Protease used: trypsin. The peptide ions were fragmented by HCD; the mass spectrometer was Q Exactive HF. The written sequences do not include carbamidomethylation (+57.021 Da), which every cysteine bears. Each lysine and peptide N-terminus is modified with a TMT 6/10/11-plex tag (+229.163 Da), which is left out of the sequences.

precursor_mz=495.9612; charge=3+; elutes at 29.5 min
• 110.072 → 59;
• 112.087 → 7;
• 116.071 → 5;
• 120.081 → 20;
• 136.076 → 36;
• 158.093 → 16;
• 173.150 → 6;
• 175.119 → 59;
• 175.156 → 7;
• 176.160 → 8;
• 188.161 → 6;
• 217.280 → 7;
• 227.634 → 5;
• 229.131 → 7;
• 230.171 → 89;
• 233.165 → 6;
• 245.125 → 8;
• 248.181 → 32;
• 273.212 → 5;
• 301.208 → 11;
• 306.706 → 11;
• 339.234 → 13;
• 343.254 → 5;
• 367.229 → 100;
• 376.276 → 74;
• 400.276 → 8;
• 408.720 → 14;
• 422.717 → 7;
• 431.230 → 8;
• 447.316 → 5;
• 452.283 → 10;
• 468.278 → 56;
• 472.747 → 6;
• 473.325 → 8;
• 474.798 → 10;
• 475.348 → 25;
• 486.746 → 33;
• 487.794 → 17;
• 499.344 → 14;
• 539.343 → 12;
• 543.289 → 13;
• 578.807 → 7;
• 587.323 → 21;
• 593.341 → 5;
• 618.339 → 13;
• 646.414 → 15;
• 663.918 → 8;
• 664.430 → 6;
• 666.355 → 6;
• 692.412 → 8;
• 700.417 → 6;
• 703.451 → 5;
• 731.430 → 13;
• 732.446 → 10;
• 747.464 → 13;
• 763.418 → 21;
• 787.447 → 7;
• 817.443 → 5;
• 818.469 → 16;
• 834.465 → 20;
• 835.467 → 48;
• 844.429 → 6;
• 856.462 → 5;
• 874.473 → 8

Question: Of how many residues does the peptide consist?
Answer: 9 residues long.

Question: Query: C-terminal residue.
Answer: The residue is lysine (K).

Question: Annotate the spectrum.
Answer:
- y(1) +K, 376.276
- y(2) +V, 475.348
- y(3)++ +H, 306.706
- b(3) +EID, 587.323
- b(4) +I, 700.417
- b(5) +S, 787.447
- b(6) +S, 874.473
- b(6)-H2O, 856.462
- Imm-H, 110.072
- cleaved tag, 230.171

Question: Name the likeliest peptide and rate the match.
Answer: EIDISSHVK (secure)

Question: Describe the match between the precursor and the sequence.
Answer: The calculated m/z is 495.9608, so the error is +0.9 ppm.